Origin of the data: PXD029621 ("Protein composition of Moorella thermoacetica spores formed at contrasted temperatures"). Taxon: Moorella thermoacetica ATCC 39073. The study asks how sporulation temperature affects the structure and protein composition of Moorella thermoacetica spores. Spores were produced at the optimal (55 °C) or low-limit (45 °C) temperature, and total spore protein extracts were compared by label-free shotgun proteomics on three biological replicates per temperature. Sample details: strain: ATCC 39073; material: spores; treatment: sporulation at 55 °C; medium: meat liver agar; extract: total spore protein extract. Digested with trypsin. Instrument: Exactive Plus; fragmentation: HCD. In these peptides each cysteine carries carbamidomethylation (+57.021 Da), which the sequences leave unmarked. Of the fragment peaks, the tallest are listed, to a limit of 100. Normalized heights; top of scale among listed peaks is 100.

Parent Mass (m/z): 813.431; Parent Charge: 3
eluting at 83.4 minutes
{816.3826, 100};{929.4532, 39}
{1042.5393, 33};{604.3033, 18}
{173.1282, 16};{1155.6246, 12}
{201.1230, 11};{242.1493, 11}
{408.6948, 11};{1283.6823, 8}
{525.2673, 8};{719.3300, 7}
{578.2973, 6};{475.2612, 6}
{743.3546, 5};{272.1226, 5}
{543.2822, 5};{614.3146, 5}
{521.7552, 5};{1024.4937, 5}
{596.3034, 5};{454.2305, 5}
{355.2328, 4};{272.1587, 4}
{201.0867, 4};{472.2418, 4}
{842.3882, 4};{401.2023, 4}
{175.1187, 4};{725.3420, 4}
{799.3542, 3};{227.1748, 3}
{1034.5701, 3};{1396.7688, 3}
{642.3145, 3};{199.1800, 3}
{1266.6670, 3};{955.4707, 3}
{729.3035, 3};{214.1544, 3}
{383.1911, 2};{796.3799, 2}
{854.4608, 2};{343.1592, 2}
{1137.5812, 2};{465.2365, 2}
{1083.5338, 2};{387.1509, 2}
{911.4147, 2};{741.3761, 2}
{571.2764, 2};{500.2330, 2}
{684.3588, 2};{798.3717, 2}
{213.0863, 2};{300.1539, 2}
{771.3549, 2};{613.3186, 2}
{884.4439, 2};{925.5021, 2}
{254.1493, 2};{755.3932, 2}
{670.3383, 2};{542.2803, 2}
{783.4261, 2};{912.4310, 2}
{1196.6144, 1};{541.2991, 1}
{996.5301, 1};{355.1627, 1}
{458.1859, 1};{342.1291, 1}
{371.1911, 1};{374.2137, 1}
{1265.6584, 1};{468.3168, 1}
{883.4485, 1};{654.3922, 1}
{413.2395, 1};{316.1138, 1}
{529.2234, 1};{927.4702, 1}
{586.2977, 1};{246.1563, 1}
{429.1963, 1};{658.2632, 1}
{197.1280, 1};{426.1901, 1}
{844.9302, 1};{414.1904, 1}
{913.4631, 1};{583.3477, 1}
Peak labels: 175.1187: y_1 | 246.1563: y_2 | 374.2137: y_3 | 475.2612: y_4 | 604.3033: y_5 | 719.3300: y_6 | 816.3826: y_7 | 408.6948: y_7²⁺ | 465.2365: y_8²⁺ | 1155.6246: y_10 | 1283.6823: y_11 | 1396.7688: y_12 | 201.1230: b_2 | 272.1587: b_3 | 401.2023: b_4 | 472.2418: b_5 | 614.3146: b_7 | 743.3546: b_8 | 586.2977: y_5-H2O | 798.3717: y_7-H2O | 799.3542: y_7-NH3 | 912.4310: y_8-NH3 | 1266.6670: y_11-NH3 | 254.1493: b_3-H2O | 383.1911: b_4-H2O | 454.2305: b_5-H2O | 525.2673: b_6-H2O | 596.3034: b_7-H2O | 725.3420: b_8-H2O | 796.3799: b_9-H2O | 911.4147: b_10-H2O | 1024.4937: b_11-H2O | 1137.5812: b_12-H2O | 173.1282: a_2 | 199.1800: internal-II-CO | 201.0867: internal-AE | 213.0863: internal-PD | 214.1544: internal-IQ-CO | 227.1748: internal-II | 242.1493: internal-IQ | 272.1226: internal-AEA | 300.1539: internal-VAE | 316.1138: internal-EAD | 342.1291: internal-PDE | 343.1592: internal-AEAA | 355.2328: internal-IIQ | 371.1911: internal-VAEA | 387.1509: internal-AEAD | 413.2395: internal-ADII | 429.1963: internal-EADI | 468.3168: internal-IIQI
Possible identities:
1. TVAEAAAEADIIQILLPDETQAR (very high, 99%)
Elemental formula: C105H176N28O38 | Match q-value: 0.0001 | Measured neutral mass: 2437.271 Da